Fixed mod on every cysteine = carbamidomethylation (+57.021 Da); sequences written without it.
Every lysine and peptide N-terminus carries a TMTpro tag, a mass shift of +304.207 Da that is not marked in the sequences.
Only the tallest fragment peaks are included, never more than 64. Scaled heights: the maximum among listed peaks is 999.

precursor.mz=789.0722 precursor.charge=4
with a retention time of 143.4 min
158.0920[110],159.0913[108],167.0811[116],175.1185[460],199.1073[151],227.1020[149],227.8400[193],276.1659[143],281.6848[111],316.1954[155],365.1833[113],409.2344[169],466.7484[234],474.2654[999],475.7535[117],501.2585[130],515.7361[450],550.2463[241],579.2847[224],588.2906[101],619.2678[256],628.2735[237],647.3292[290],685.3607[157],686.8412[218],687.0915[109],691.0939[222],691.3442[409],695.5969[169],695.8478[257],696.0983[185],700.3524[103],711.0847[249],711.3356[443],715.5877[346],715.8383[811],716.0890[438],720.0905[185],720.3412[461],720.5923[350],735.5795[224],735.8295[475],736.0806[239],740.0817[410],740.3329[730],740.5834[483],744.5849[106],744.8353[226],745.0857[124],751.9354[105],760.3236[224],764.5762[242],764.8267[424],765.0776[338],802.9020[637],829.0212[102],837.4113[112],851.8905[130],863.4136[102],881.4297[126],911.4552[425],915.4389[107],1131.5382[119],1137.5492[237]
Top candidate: TRS[+79.9663]WDS[+79.9663]SS[+79.9663]PVDRPEPEAAS[+79.9663]PTTR
Est. probability: 65%
Other candidates: T[+79.9663]RSWDS[+79.9663]SS[+79.9663]PVDRPEPEAAS[+79.9663]PTTR (confidence 20%); something else (confidence 15%)
Protein's organism: Homo sapiens
Precursor neutral mass: 3152.260 Da
Peak identities (best match): 175.1185 is y1, 276.1659 is y2, 474.2654 is y4, 851.8905 is y15 2+, 281.6848 is b2 2+, 365.1833 is b3 2+, 915.4389 is b4, 515.7361 is b5 2+, 158.0920 is y1-NH3, 685.3607 is y7-H3PO4, 911.4552 is y9-H3PO4, 1137.5492 is y11-H3PO4, 647.3292 is y12-H3PO4 2+, 802.9020 is y15-H3PO4 2+, 316.1954 is b3-H3PO4 2+, 409.2344 is b4-H3PO4 2+, 466.7484 is b5-H3PO4 2+, 550.2463 is b6-H3PO4 2+, 764.5762 is precursor-H3PO4 4+, 159.0913 is imm W, 764.8267 is precursor-H3PO4 4+ M+1, 765.0776 is precursor-H3PO4 4+ M+2

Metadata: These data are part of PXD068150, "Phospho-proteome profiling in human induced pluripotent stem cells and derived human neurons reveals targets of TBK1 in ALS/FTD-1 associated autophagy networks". Sampled organism(s): Homo sapiens. Sample details: method: TMTpro 18-plex, Orbitrap HCD MS2. Proteolysis was carried out with trypsin. Note that fragmentation was by HCD.